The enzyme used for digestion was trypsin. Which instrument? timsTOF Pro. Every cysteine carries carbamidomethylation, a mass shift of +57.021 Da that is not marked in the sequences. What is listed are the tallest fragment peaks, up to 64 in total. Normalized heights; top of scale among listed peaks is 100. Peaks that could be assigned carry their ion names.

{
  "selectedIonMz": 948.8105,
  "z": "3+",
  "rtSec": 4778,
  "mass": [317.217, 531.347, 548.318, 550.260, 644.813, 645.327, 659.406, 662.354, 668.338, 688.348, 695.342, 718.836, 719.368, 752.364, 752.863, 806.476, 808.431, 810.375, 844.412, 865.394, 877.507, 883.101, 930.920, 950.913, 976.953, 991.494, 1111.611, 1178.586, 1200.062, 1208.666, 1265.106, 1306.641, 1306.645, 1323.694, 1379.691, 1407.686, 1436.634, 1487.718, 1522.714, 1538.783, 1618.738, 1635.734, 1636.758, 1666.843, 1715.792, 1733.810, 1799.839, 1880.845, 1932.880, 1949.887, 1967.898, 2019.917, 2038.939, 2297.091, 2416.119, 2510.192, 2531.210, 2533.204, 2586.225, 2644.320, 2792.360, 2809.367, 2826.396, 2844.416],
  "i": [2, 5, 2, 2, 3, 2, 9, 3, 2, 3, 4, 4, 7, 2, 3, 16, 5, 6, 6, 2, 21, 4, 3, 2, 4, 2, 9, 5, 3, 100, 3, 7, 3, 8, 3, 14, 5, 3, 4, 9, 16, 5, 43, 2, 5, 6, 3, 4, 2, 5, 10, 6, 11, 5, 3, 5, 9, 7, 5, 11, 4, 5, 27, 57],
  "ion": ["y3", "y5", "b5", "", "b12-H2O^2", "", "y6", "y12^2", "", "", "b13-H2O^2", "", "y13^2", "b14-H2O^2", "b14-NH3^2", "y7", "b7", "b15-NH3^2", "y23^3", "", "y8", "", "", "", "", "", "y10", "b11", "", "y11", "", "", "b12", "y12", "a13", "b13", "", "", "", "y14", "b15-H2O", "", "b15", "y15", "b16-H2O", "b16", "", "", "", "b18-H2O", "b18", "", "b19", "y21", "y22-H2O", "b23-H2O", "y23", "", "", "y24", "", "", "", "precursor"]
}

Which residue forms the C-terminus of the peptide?
K = lysine.

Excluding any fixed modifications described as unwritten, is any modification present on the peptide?
No, none.

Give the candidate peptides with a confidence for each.
SIIPHPYGPSEQTNDPYAAFQTLGLK (prob. 0.99)